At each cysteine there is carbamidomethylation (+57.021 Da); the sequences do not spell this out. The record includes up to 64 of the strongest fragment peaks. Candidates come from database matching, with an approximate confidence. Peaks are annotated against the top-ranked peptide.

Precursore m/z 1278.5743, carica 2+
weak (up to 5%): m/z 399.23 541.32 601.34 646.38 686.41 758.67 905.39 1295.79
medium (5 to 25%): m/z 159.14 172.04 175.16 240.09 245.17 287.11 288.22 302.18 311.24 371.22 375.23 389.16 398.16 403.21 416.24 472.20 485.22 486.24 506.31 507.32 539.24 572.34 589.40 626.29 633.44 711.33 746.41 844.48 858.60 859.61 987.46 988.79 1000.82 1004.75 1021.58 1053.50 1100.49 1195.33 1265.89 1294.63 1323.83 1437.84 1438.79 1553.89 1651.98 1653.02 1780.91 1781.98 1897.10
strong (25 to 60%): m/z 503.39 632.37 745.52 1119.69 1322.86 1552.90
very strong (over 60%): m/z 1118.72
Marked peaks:
m/z 175.16: y1 +R
m/z 375.23: y3 +SI
m/z 632.37: y5 +EQ
m/z 745.52: y6 +L
m/z 858.60: y7 +L
m/z 1021.58: y8 +Y
m/z 1118.72: y9 +P
m/z 1265.89: y10 +F
m/z 1322.86: y11 +G
m/z 1437.84: y12 +D
m/z 1552.90: y13 +D
m/z 1651.98: y14 +V
m/z 1780.91: y15 +E
m/z 172.04: b2 +NG
m/z 287.11: b3 +D
m/z 416.24: b4 +E
m/z 905.39: b9
m/z 398.16: b4-H2O
m/z 485.22: b5-H2O
m/z 572.34: b6-H2O
m/z 987.46: b10-NH3
m/z 503.39: y4 or b5
m/z 1004.75: y8-NH3 or b10
m/z 746.41: y6 M+1
m/z 859.61: y7 M+1
m/z 1119.69: y9 M+1
m/z 1323.83: y11 M+1
m/z 1438.79: y12 M+1
m/z 1553.89: y13 M+1
m/z 1653.02: y14 M+1
m/z 1781.98: y15 M+1
Peptide: NGDESSADEVDDGFPYLLEQSIR
Confidence: very high, 99%
PTMs: none | Calculated monoisotopic mass: 2555.1300 Da | Intensity explained: 73% | Cleavages seen: 16 of 22 | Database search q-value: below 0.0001 | From protein: G protein gamma domain-containing protein (TGME49_252880, S8FDT0) | Residues: 370-392

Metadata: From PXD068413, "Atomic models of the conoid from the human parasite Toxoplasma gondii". This sample is of Toxoplasma gondii origin. Digestion protease: trypsin. Recorded on Orbitrap Eclipse. Fragment m/z values are accurate only to about 0.5.